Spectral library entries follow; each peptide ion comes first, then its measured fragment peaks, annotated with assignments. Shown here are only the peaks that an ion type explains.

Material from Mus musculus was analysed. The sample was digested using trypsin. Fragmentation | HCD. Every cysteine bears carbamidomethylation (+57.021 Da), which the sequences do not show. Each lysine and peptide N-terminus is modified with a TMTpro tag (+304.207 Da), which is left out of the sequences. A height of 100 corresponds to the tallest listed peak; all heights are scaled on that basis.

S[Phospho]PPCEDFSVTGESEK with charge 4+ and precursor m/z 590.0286
120.081(21%) (imm(F))
159.077(11%) (internal-TG)
187.072(9%) (internal-GE)
189.088(10%) (internal-ES-CO)
199.072(7%) (internal-ES-H2O)
217.083(10%) (internal-ES)
217.098(4%) (internal-FS-H2O)
235.109(8%) (internal-FS)
281.681(8%) (y2-H2O(2+))
288.120(7%) (internal-TGE)
305.216(10%) (whole tag)
451.321(100%) (y1)
471.290(17%) (b2-H3PO4)
472.214(6%) (b1)
502.162(7%) (internal-PCED)
562.354(10%) (y2-H2O)
580.365(32%) (y2)
599.215(7%) (internal-PPCED)
649.386(5%) (y3-H2O)
667.397(43%) (y3)
728.375(12%) (b4-H3PO4)
796.440(4%) (y4)
826.352(5%) (b4)
835.451(5%) (y5-H2O)
853.461(11%) (y5)
857.417(8%) (b5-H3PO4)
936.499(4%) (y6-H2O)
954.510(6%) (y6)
955.394(5%) (b5)
972.444(16%) (b6-H3PO4)
1070.421(11%) (b6)
1286.512(4%) (b8-H2O)
1287.515(5%) (b8-H2O 13C)
Probability correct: 0.99